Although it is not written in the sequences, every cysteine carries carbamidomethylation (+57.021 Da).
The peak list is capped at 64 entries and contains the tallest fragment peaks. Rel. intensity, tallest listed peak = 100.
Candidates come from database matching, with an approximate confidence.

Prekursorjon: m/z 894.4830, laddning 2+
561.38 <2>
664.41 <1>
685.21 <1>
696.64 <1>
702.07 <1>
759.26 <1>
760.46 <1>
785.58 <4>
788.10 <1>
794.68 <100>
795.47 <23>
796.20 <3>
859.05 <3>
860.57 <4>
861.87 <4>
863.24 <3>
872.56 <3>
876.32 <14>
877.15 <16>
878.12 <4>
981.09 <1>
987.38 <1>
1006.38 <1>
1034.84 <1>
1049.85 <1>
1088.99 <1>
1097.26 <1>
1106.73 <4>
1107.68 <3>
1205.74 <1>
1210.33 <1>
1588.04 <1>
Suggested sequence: SIPN[Deamidated]GLVFVGELPYGPK
Certainty: 0.65
Precursor neutral mass: 1786.951 Da
Interpreted peaks: y5 561.38; y8 860.57; y10 1106.73; y15^2+ 794.68; y10 iso1 1107.68

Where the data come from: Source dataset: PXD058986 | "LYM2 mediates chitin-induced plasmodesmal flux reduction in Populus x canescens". Sample from Populus tremula x Populus alba. Conditions of this sample: strain: INRA 717-1B4; material: leaf; extract: chitin bead affinity pull-down, SDS-PAGE gel slice in-gel tryptic digest. The digest was prepared with trypsin. Analysis was carried out on LTQ Orbitrap Velos. Fragment masses are of low resolution, good to about 0.5 m/z.